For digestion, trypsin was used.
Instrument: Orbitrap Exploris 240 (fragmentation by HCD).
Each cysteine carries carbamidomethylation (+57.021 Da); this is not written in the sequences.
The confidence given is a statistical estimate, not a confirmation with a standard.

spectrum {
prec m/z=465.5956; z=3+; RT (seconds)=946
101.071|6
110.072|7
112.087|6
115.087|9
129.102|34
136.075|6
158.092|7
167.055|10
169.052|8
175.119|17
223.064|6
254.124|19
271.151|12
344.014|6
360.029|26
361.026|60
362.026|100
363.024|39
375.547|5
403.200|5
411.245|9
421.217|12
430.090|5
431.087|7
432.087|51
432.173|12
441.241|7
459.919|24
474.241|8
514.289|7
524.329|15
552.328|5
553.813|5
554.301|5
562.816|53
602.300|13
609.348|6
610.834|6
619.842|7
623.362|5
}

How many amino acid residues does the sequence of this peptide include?
15 residues in total.

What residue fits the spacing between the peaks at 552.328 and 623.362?
The gap equals 71.034 and corresponds to alanine (A), which has a residue mass of 71.037.

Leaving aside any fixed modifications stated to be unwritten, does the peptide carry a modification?
Reportable modification: yes; methylation on R7.

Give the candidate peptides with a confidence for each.
NRPAIAR[+14.0157]GAAGGGGR
Estimated probability: 0.90
Other contenders: none found

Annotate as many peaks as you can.
immonium R-NH3 = 112.087 | y1-NH3 = 158.092 | y1 = 175.119 | b2-NH3 = 254.124 | b2 = 271.151 | y13 3+ = 375.547 | y5 = 403.200 | precursor-NH3 3+ = 459.919 | y6 = 474.241 | y12 2+ = 514.289 | a5 = 524.329 | b5 = 552.328 | b12 2+ = 553.813 | y13-NH3 2+ = 554.301 | y13 2+ = 562.816 | y8 = 602.300 | b14 2+ = 610.834 | b6 = 623.362